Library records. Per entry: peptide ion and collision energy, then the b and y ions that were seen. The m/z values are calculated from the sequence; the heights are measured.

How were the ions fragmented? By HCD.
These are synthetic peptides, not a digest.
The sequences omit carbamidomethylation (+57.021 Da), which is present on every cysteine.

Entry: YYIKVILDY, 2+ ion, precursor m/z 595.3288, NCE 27
182.08, 1.000 (y1); 297.11, 0.540 (y2); 327.13, 0.340 (b2); 440.22, 0.090 (b3); 504.79, 0.150 (b8++);
667.38, 0.180 (b5); 750.44, 0.170 (y6); 780.47, 0.330 (b6); 863.52, 0.600 (y7); 893.55, 0.320 (b7);
1008.58, 0.300 (b8); 1026.59, 0.100 (y8)

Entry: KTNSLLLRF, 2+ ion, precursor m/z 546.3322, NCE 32
166.09, 0.130 (y1); 230.15, 0.080 (b2); 322.19, 0.060 (y2); 344.19, 0.020 (b3); 435.27, 0.090 (y3);
463.79, 0.080 (b8++); 548.36, 0.190 (y4); 657.39, 0.030 (b6); 661.44, 0.180 (y5); 748.47, 0.290 (y6);
862.51, 0.800 (y7); 963.56, 1.000 (y8)

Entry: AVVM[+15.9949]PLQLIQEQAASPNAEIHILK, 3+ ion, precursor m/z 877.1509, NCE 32
147.11, 0.090 (y1); 171.11, 0.640 (b2); 260.20, 0.150 (y2); 270.18, 0.880 (b3); 373.28, 0.110 (y3);
417.22, 0.470 (b4); 469.28, 0.010 (y8++); 510.34, 0.450 (y4); 514.27, 0.020 (b5); 517.80, 0.440 (y9++);
561.32, 0.170 (y10++); 596.84, 0.020 (y11++); 623.42, 0.170 (y5); 627.35, 0.100 (b6); 632.36, 0.030 (y12++);
696.39, 0.010 (y13++); 752.47, 0.080 (y6); 755.41, 0.200 (b7); 823.50, 0.190 (y7); 824.94, 0.010 (y15++);
868.50, 0.310 (b8); 881.48, 0.020 (y16++); 937.55, 0.120 (y8); 938.02, 0.020 (y17++); 981.58, 0.200 (b9);
1002.05, 0.020 (y18++); 1034.60, 1.000 (y9); 1107.12, 0.250 (y20++); 1109.64, 0.050 (b10); 1121.63, 0.580 (y10);
1180.64, 0.050 (y21++); 1192.67, 0.470 (y11); 1238.68, 0.040 (b11); 1263.71, 0.310 (y12); 1391.76, 0.080 (y13);
1520.81, 0.140 (y14); 1648.87, 0.090 (y15); 1761.95, 0.040 (y16); 1875.03, 0.020 (y17)

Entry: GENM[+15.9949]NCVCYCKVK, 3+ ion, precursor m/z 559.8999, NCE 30
147.11, 0.480 (y1); 187.07, 0.540 (b2); 246.18, 0.140 (y2); 301.11, 0.120 (b3); 349.19, 0.030 (y5++);
374.28, 0.100 (y3); 429.20, 0.220 (y6++); 448.15, 0.030 (b4); 478.74, 0.150 (y7++); 534.31, 0.240 (y4);
558.75, 0.280 (y8++); 562.19, 0.040 (b5); 615.78, 0.400 (y9++); 689.29, 0.260 (y10++); 697.37, 0.360 (y5);
722.22, 0.040 (b6); 746.31, 1.000 (y11++); 857.40, 0.760 (y6); 956.47, 0.230 (y7); 1116.50, 0.150 (y8);
1230.54, 0.100 (y9)

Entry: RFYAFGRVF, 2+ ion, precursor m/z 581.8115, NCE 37
166.09, 0.810 (y1); 449.74, 0.980 (b7++); 467.24, 0.260 (b3); 538.28, 0.500 (b4); 625.35, 0.320 (y5);
685.35, 0.400 (b5); 696.38, 0.360 (y6); 742.37, 0.590 (b6); 859.45, 1.000 (y7); 1006.51, 0.760 (y8)

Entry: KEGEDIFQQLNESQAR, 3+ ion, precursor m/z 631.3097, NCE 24
175.12, 0.040 (y1); 246.16, 0.060 (y2); 352.67, 0.050 (y6++); 374.21, 0.060 (y3); 409.21, 0.060 (y7++);
410.20, 0.090 (b7++); 444.21, 0.040 (b4); 461.25, 0.290 (y4); 473.24, 0.050 (y8++); 474.23, 0.180 (b8++);
537.27, 0.050 (y9++); 538.26, 0.290 (b9++); 559.24, 0.050 (b5); 590.29, 0.270 (y5); 594.80, 0.120 (b10++);
610.80, 0.050 (y10++); 651.82, 0.040 (b11++); 672.32, 0.530 (b6); 704.33, 1.000 (y6); 716.34, 0.090 (b12++);
817.42, 0.390 (y7); 819.39, 0.350 (b7); 823.89, 0.020 (b14++); 859.41, 0.010 (b15++); 945.47, 0.220 (y8);
947.45, 0.210 (b8); 1073.53, 0.030 (y9); 1075.51, 0.240 (b9); 1188.59, 0.060 (b10)

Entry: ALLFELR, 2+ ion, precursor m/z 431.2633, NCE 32
175.12, 0.110 (y1); 185.13, 0.340 (b2); 288.20, 0.310 (y2); 298.21, 0.030 (b3); 339.20, 0.020 (y5++);
417.25, 0.200 (y3); 564.31, 0.710 (y4); 677.40, 1.000 (y5); 790.48, 0.030 (y6)

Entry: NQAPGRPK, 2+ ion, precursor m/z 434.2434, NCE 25
243.11, 0.630 (b2); 244.17, 0.020 (y2); 277.67, 0.030 (y5++); 313.19, 0.020 (y6++); 314.15, 0.340 (b3);
377.22, 0.040 (y7++); 457.29, 0.020 (y4); 554.34, 1.000 (y5); 624.32, 0.020 (b6); 625.38, 0.690 (y6)

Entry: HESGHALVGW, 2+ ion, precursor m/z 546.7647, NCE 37
205.10, 0.130 (y1); 262.12, 0.180 (y2); 267.11, 0.060 (b2); 274.61, 0.950 (b5++); 310.13, 1.000 (b6++);
361.19, 0.010 (y3); 366.67, 0.190 (b7++); 411.16, 0.060 (b4); 416.21, 0.010 (b8++); 548.22, 0.150 (b5);
619.26, 0.230 (b6); 732.34, 0.070 (b7); 831.41, 0.010 (b8)

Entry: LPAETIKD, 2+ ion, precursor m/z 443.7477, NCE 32
134.04, 0.060 (y1); 211.14, 0.100 (b2); 262.14, 0.390 (y2); 282.18, 0.020 (b3); 375.22, 0.080 (y3);
387.21, 1.000 (y7++); 411.22, 0.020 (b4); 476.27, 0.120 (y4); 512.27, 0.170 (b5); 605.31, 0.220 (y5);
676.35, 0.460 (y6); 773.40, 0.390 (y7)

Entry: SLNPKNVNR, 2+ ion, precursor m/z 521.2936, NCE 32
175.12, 0.060 (y1); 201.12, 0.400 (b2); 289.16, 0.030 (y2); 315.17, 0.070 (b3); 315.69, 0.060 (y5++);
364.21, 0.480 (y6++); 388.23, 0.040 (y3); 421.24, 0.310 (y7++); 477.78, 0.050 (y8++); 502.27, 0.280 (y4);
630.37, 0.130 (y5); 727.42, 1.000 (y6); 841.46, 0.300 (y7); 867.47, 0.010 (b8)

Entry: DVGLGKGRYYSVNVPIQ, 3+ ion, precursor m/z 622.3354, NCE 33
147.08, 1.000 (y1); 215.10, 0.100 (b2); 260.16, 0.090 (y2); 272.12, 0.210 (b3); 357.21, 0.200 (y3);
385.21, 0.050 (b4); 442.23, 0.010 (b5); 555.29, 0.010 (b10++); 570.32, 0.010 (y5); 598.81, 0.080 (b11++);
648.34, 0.110 (y11++); 705.36, 0.530 (b13++); 740.90, 0.120 (y13++); 754.90, 0.230 (b14++); 803.42, 0.060 (b15++);
859.96, 0.020 (b16++); 1295.67, 0.010 (y11)

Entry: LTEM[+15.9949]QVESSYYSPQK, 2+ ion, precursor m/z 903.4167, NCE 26
147.11, 0.050 (y1); 215.14, 0.070 (b2); 275.17, 0.030 (y2); 344.18, 0.080 (b3); 372.22, 0.720 (y3);
459.26, 0.500 (y4); 491.22, 0.140 (b4); 619.28, 0.150 (b5); 622.32, 0.210 (y5); 718.34, 0.180 (b6);
731.83, 0.160 (y12++); 785.38, 0.180 (y6); 796.35, 0.100 (y13++); 846.87, 0.070 (y14++); 847.39, 0.110 (b7);
872.41, 0.250 (y7); 934.42, 0.040 (b8); 959.45, 0.510 (y8); 1021.45, 0.020 (b9); 1088.49, 1.000 (y9);
1184.51, 0.030 (b10); 1187.56, 0.500 (y10); 1315.62, 0.280 (y11); 1347.58, 0.040 (b11); 1434.61, 0.040 (b12);
1462.65, 0.100 (y12); 1591.69, 0.050 (y13); 1659.72, 0.010 (b14)

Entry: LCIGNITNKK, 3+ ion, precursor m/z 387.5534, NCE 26
147.11, 0.200 (y1); 245.65, 0.030 (y4++); 274.12, 0.340 (b2); 275.21, 0.080 (y2); 359.22, 0.040 (y6++);
387.21, 0.220 (b3); 387.73, 0.600 (y7++); 389.25, 0.110 (y3); 444.27, 0.470 (y8++); 490.30, 0.480 (y4);
524.28, 1.000 (y9++); 558.27, 0.120 (b5); 603.38, 0.120 (y5); 717.43, 0.130 (y6); 774.45, 0.720 (y7)